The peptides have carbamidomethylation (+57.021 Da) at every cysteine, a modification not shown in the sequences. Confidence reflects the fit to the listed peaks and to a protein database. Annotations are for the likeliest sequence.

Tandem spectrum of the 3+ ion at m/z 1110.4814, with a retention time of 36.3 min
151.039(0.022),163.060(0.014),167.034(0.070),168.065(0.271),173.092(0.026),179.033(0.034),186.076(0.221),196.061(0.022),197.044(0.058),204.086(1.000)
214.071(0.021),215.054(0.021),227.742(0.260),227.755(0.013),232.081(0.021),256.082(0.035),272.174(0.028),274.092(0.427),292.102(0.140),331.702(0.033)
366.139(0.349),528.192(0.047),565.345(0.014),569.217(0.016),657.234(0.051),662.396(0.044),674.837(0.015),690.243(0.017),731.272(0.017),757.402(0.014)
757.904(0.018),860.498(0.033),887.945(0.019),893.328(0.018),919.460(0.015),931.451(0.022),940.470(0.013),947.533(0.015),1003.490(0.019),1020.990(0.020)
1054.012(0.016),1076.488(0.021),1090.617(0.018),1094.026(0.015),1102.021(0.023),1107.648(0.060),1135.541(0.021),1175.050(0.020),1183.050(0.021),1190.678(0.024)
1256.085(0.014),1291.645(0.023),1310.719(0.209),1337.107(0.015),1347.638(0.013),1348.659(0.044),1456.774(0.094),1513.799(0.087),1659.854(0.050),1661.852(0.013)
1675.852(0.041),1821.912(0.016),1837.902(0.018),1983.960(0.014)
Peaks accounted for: nothing assigned
Peptide: unassigned

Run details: The protease here was trypsin. Ion dissociation was performed by HCD.